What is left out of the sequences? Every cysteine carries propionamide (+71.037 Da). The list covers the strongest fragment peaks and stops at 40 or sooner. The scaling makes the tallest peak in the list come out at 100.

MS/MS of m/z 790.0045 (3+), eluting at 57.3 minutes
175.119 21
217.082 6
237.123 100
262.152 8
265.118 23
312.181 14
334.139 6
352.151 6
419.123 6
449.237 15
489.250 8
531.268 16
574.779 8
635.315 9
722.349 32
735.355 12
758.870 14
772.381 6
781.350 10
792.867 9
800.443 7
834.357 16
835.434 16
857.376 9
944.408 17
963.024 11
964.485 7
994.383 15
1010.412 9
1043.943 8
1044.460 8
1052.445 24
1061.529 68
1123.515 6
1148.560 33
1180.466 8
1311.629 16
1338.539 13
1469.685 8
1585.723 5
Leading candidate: TYSECEDGTYSPEISWHHR
Confidence in the match: 0.99
PTMs: only the fixed ones
Mass error: +2.3 ppm
Share of listed intensity explained: 73%
Cleavages seen: 14 of 18
From protein: Phosphatidylserine synthase 1 (PTDSS1, P48651)
Location: 415-433
Species: Homo sapiens
Annotated peaks:
- y1, 175.119
- int. SE, 217.082
- a2, 237.123
- b2, 265.118
- y2, 312.181
- b3-H2O, 334.139
- b3, 352.151
- int. CED, 419.123
- y3, 449.237
- y8 2+, 531.268
- y9 2+, 574.779
- y4, 635.315
- y5, 722.349
- y12 2+, 735.355
- y13 2+, 792.867
- y6, 835.434
- y15 2+, 944.408
- y17 2+, 1052.445
- y8, 1061.529
- y9, 1148.560
- y10, 1311.629
- y12, 1469.685

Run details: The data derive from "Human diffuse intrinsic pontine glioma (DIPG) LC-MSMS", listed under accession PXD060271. Organism(s): Homo sapiens. The proteins underwent trypsin digestion. Instrument = Q Exactive HF; fragmentation = HCD.